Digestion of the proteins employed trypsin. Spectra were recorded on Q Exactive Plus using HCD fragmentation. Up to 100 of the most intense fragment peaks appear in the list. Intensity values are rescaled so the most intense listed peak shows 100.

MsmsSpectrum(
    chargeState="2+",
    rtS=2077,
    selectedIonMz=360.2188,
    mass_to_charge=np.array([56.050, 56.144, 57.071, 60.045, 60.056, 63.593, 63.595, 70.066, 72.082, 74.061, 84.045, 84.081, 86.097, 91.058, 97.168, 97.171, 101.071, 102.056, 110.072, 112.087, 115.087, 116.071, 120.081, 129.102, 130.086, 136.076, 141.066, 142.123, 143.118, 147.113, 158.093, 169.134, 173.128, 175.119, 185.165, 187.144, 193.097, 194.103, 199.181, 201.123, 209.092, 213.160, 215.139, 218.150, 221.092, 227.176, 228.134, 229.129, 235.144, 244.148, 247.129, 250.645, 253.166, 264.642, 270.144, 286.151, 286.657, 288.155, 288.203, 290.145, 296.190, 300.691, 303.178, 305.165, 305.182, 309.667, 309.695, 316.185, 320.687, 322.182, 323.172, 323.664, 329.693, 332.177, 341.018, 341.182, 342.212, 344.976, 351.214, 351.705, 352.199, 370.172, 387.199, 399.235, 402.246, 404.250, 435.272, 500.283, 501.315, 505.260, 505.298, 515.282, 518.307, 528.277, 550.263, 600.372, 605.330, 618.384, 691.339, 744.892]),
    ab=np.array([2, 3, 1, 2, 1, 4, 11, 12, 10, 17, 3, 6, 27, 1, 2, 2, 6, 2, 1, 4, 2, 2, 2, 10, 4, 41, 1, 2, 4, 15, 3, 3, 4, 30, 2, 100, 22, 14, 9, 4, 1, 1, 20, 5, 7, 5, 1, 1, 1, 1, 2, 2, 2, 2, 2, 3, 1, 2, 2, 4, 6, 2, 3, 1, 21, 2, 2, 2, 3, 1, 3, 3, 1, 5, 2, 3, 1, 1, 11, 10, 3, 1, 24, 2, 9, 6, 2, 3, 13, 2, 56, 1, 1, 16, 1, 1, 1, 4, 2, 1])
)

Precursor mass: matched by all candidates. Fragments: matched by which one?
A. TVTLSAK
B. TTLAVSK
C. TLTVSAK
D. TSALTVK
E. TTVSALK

Option C.

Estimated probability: 99%
Peak labels:
60.045: imm(S)
72.082: imm(V)
74.061: a1
84.081: imm(K-NH3)
86.097: imm(L/I)
129.102: y1-H2O
130.086: y1-NH3
147.113: y1
187.144: a2
201.123: y2-NH3
215.139: b2
218.150: y2
244.148: y5-H2O++
288.155: y3-NH3
300.691: y6-H2O++
305.182: y3
309.695: y6++
316.185: b3
351.214: precursor-H2O++
351.705: precursor-NH3++
404.250: y4
505.298: y5
600.372: y6-H2O
618.384: y6